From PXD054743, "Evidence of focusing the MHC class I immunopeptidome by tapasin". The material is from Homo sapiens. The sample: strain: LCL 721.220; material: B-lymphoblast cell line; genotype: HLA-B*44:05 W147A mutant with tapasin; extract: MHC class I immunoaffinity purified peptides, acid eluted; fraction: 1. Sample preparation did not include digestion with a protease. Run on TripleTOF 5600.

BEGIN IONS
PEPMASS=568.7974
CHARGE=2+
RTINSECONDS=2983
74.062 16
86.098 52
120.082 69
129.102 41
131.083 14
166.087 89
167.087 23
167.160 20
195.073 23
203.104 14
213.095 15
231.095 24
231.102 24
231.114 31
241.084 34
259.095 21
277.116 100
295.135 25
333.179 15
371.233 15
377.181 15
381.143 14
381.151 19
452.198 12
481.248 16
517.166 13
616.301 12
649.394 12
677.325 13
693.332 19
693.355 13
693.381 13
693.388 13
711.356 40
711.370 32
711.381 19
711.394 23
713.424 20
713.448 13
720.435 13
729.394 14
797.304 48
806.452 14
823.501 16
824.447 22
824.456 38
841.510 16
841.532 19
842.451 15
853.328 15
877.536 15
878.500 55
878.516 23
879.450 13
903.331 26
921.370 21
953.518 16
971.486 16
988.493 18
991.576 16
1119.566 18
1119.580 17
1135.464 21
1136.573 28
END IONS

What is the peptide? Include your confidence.
EEGTAKLIEF 0.99

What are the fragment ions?
Imm-L/I at 86.10; Imm-F at 120.08; y1 at 166.09; a2 at 231.10; b2-H2O at 241.08; b2 at 259.10; y2-H2O at 277.12; b6 at 616.30; y5 at 649.39; b7-H2O at 711.37; y6 at 720.44; b8-H2O at 824.45; b8 at 842.45; y8 at 878.50; b9 at 971.49

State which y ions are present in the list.
y1, y5, y6 and y8.